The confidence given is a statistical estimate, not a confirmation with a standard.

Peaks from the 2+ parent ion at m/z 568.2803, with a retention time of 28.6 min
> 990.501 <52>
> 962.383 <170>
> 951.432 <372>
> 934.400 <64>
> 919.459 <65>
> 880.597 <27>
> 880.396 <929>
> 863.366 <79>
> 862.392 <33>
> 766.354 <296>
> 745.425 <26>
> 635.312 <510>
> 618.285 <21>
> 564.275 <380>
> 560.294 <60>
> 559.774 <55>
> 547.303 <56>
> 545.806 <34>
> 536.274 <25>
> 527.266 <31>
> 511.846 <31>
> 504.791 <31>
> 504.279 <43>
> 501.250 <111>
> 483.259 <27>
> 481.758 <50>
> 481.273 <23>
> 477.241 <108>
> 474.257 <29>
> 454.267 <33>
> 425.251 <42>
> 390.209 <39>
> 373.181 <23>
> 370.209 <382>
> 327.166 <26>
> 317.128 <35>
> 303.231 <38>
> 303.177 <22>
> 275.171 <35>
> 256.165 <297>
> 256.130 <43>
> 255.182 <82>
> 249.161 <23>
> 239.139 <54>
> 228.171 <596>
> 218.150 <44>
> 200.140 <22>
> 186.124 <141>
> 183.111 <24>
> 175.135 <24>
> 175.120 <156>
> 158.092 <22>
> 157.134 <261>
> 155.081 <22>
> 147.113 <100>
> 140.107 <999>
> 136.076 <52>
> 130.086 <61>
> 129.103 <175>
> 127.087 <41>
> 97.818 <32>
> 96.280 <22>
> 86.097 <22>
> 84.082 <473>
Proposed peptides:
#1 K(+56.03)ANMASSSQR (confidence 0.85)
#2 (+56.03)-KANMASSSQR (confidence 0.05)
Same sequence; the site is what is uncertain.
Elemental formula: C44H78N16O17S | Calculated mass: 1134.5452 Da | Mass error: +0.8 ppm | Intensity explained: 59% | Bonds covered: 9 of 9 | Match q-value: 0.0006 | From protein: Centrin-2 (CETN2, P41208) | Position in protein: 7-16 | Organism: Homo sapiens
Assignments for the first candidate:
a1: 157.134
y1-NH3: 158.092
y1: 175.120
a2: 228.171
b2-NH3: 239.139
b2: 256.165
y2: 303.177
int ANM: 317.128
b3: 370.209
y3-NH3: 373.181
y3: 390.209
y4: 477.241
b4: 501.250
prec-NH3^2: 559.774
y5: 564.275
y6-NH3: 618.285
y6: 635.312
y7: 766.354
y8-H2O: 862.392
y8-NH3: 863.366
y8: 880.396
y9-NH3: 934.400
y9: 951.432

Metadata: Organism(s): Homo sapiens. Experimental condition: strain: U2OS; material: cells (histone gel bands from total extract). The protease here was trypsin. Acquired on Q Exactive HF with HCD.